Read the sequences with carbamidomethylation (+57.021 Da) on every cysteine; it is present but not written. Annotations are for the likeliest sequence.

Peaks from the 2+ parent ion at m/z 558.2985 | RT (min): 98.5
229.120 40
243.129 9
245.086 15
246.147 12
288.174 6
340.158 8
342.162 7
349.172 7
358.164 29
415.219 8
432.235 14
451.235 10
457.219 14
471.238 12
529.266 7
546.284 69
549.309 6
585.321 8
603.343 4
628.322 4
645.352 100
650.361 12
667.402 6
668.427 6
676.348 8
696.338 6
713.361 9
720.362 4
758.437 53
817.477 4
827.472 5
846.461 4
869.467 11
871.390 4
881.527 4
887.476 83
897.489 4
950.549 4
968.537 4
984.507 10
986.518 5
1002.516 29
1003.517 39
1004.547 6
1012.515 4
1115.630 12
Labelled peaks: 432.235 (y3), 546.284 (y4), 645.352 (y5), 758.437 (y6), 887.476 (y7), 1002.516 (y8), 229.120 (b2), 358.164 (b3), 471.238 (b4), 415.219 (y3-NH3), 529.266 (y4-NH3), 628.322 (y5-NH3), 869.467 (y7-H2O), 984.507 (y8-H2O), 340.158 (b3-H2O)
Peptide call: LDELVNWAR [very high]
Molecular formula: C50H78N14O15 | Share of listed intensity explained: 66% | Bond coverage: 6 of 8 | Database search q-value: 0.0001 | Order not shown by the fragments: W7-R9

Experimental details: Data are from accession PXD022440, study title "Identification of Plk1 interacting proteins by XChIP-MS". Material from Xenopus laevis was analysed. The study asks which chromatin-bound and nuclear proteins interact with Polo-like kinase 1 during unperturbed DNA replication in Xenopus egg extracts. Sperm nuclei replicated in extract for 15 or 60 minutes were cross-linked, their chromatin was sheared, and it was immunoprecipitated with anti-Plk1 or pre-immune control serum before shotgun proteomics. The sample: material: chromatin immunoprecipitate from sperm nuclei replicated in egg extract; extract: formaldehyde cross-linked chromatin immunoprecipitation, in-gel tryptic digest. Protein digestion was performed with trypsin. The data come from TripleTOF 4600.